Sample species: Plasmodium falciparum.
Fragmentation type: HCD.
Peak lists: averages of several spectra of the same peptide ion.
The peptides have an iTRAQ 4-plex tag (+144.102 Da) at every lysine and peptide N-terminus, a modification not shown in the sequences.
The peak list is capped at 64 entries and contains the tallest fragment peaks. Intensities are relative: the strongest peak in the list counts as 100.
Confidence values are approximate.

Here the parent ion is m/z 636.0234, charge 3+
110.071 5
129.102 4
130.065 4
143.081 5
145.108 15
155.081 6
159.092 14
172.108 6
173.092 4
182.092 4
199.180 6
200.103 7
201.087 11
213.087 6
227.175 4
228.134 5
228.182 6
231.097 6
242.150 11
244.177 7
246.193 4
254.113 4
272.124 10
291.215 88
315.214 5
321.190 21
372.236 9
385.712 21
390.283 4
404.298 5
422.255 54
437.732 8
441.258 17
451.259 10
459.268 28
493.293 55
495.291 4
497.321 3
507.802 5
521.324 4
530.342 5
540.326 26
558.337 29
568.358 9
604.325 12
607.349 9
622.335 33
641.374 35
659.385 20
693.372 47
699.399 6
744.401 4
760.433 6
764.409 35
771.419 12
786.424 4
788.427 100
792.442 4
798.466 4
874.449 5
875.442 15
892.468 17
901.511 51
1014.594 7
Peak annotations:
| m/z | ion |
|---|---|
| 291.215 | y1 |
| 422.255 | y2 |
| 493.293 | y3 |
| 622.335 | y4 |
| 693.372 | y5 |
| 764.409 | y6 |
| 892.468 | y7 |
| 244.177 | b1 |
| 315.214 | b2 |
| 372.236 | b3 |
| 459.268 | b4 |
| 558.337 | b5 |
| 659.385 | b6 |
| 788.427 | b7 |
| 901.511 | b8 |
| 1014.594 | b9 |
| 604.325 | y4-H2O |
| 874.449 | y7-H2O |
| 875.442 | y7-NH3 |
| 437.732 | y7-H2O 2+ |
| 441.258 | b4-H2O |
| 540.326 | b5-H2O |
| 641.374 | b6-H2O |
| 530.342 | a5 |
| 760.433 | a7 |
| 143.081 | internal AA |
| 172.108 | internal QA-CO |
| 173.092 | internal AE-CO |
| 199.180 | internal LI-CO |
| 200.103 | internal QA |
| 201.087 | internal AE |
| 213.087 | internal TE-H2O |
| 227.175 | internal LI |
| 231.097 | internal TE |
| 242.150 | internal IQ |
| 254.113 | internal AAE-H2O |
| 272.124 | internal AAE |
| 145.108 | tag ion |
Top hit: VAGSVTELIQAAEAMK
Confidence: 0.99
Elemental formula: C77[13C]6H144N20[15N]2O26S; Calculated monoisotopic mass: 1905.0485 Da; Residues the ladder does not order: none